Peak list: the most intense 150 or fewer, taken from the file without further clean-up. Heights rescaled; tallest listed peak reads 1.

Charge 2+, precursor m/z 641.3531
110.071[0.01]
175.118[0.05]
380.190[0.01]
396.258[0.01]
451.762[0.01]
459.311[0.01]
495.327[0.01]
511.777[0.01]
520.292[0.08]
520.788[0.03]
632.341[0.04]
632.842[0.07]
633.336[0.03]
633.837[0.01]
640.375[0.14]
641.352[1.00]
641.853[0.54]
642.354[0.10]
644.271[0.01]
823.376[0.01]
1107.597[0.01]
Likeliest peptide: IEHLSGGEKRR, fairly confident
Mods: none | Precursor mass error: -2.6 ppm | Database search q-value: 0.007 | Source protein: Energy-dependent translational throttle protein EttA (ettA, Q88Q24) | Location: 160-170 | Observed mass: 1280.692 Da
Peak identities:
110.071 → imm H
175.118 → y1
380.190 → b3
451.762 → y8 2+
459.311 → y3
511.777 → y9-NH3 2+
520.292 → y9 2+
520.788 → y9 2+ isotope
632.341 → p-H2O 2+
632.842 → p-NH3 2+
641.352 → p 2+
641.853 → p 2+ isotope
642.354 → p 2+ 2nd isotope
1107.597 → b10

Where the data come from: The material is from Pseudomonas putida KT2440. Enzyme used for proteolysis: trypsin. Instrument of acquisition: LTQ Orbitrap XL.